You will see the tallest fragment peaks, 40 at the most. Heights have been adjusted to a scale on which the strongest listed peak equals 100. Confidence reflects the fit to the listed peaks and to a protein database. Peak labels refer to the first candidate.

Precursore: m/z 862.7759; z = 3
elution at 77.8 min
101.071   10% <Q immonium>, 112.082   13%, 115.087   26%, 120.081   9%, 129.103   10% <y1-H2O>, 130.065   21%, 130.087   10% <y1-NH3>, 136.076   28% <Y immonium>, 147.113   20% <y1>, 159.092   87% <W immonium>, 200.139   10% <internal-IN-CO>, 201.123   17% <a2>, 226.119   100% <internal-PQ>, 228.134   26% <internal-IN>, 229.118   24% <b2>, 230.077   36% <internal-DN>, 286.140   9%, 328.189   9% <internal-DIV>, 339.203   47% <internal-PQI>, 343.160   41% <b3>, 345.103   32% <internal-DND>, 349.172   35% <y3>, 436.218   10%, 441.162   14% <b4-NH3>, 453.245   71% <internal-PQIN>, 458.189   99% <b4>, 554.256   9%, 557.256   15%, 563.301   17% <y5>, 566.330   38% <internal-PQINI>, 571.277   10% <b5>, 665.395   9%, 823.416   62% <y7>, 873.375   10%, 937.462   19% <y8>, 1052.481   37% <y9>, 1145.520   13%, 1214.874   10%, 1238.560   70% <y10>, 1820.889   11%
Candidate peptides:
1. LDNDIVPQINILWDNPYTISDK: confident
Formula: C117H180N28O38; Theoretical neutral mass: 2585.3013 Da; Precursor mass error: +1.8 ppm; Explained intensity: 86%; Cleavages seen: 11 of 21; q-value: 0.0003; Source protein: Late competence development protein ComFB (TPE_2529, S6A514); Observed mass: 2585.306 Da

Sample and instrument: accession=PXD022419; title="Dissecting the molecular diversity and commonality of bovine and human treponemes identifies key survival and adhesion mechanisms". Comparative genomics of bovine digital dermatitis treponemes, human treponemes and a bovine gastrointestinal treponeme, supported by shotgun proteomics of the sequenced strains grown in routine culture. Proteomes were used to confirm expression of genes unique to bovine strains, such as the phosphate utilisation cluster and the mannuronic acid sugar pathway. Recorded for this sample: organism: Treponema pedis; material: cell pellet. The protease used was trypsin. The mass spectrometer used for acquisition was Q Exactive.